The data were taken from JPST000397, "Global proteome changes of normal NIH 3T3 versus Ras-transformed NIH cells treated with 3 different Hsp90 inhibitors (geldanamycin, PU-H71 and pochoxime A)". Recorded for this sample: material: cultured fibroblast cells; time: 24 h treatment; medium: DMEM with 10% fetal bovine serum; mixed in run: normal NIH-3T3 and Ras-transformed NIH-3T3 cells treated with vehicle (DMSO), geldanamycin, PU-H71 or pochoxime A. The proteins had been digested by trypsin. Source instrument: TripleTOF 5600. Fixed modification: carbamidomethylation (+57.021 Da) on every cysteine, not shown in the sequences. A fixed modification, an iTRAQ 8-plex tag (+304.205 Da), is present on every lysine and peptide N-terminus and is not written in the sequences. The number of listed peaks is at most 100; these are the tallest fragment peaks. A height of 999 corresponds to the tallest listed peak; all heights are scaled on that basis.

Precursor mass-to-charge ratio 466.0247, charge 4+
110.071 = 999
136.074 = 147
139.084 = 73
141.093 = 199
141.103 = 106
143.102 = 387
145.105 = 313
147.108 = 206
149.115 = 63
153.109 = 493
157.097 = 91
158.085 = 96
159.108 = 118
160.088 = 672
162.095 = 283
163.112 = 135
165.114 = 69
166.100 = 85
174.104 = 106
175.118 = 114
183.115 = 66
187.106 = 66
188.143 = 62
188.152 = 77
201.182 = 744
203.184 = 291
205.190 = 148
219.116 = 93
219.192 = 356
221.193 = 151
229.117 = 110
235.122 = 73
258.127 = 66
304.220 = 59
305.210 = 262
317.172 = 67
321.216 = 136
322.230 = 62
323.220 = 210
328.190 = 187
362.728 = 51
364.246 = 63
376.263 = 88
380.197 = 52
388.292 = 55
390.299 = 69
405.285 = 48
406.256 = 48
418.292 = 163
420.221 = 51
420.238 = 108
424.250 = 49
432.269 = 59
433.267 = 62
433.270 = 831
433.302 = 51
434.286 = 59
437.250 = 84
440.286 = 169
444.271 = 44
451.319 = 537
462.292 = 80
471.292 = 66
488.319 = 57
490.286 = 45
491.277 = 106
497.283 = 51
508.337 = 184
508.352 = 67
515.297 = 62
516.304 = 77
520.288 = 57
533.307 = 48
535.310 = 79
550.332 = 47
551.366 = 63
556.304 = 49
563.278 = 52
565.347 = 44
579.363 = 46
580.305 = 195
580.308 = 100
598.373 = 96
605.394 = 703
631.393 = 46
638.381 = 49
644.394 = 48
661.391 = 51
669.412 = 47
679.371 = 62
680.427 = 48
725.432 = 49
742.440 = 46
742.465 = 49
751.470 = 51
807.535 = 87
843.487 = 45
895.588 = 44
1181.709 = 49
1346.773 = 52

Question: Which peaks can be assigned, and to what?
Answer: 451.319: y1 +K; 508.337: y2 +G; 605.394: y3 +P; 742.440: y4 +H; 535.310: y7^2 +DVL; 433.270: b1 +Q; 580.305: b2 +M[Oxidation]; 679.371: b3 +V; 434.286: y1-NH3; 725.432: y4-NH3; 516.304: b2-CH4SO; 563.278: b2-NH3; 843.487: b5-CH4SO; 1346.773: b10-CH4SO; 110.071: imm. H; 305.210: whole tag

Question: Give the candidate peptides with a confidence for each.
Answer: QM[Oxidation]VIDVLHPGK
Estimated probability: 99%

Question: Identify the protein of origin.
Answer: Small ribosomal subunit protein eS24 (Rps24, P62849), residues 22 to 32.

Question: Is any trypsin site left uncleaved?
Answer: No site was missed.

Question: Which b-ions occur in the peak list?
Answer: b1, b2 and b3.

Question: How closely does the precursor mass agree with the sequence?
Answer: Expected m/z 466.0261; deviation -3.0 ppm.